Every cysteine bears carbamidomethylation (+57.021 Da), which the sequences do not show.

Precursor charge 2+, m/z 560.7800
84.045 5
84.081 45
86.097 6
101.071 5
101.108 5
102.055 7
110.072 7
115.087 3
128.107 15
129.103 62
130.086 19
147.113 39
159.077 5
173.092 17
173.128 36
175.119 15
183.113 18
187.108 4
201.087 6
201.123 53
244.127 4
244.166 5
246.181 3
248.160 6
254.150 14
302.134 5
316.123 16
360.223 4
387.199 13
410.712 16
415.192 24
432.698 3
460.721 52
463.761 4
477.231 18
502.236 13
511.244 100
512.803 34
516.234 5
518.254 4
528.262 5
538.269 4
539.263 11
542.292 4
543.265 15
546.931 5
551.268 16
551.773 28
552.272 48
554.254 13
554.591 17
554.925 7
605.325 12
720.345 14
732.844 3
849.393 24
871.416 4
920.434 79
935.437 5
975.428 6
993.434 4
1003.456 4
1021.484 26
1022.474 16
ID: VTAEDKGTGN[+0.9840]K
Estimated confidence: almost certain, 99%
Calculated mass: 1119.5408 Da | Precursor error: +4.2 ppm | Explained intensity: 70% | Bonds covered: 7 of 10 | From protein: Endoplasmic reticulum chaperone BiP (HSPA5, P11021) | Position in protein: 511-521
Annotation: imm(E-H2O) at 84.045, imm(K-NH3) at 84.081, imm(K) at 101.108, imm(E) at 102.055, y1-H2O at 129.103, y1-NH3 at 130.086, y1 at 147.113, int GT at 159.077, int TA at 173.092, a2 at 173.128, b2-H2O at 183.113, int AE at 201.087, b2 at 201.123, y2-H2O at 244.127, a3 at 244.166, b3-H2O at 254.150, y3-NH3 at 302.134, y9 2+ at 460.721, y5 at 477.231, y10-H2O 2+ at 502.236, y10 2+ at 511.244, b5 at 516.234, precursor-H2O 2+ at 551.773, precursor-NH3 2+ at 552.272, y6 at 605.325, y7 at 720.345, y8 at 849.393, y9 at 920.434, y10 at 1021.484

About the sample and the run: The sample is from Homo sapiens. Recorded for this sample: material: glioblastoma cell line cells. MS2 fragmentation method: HCD.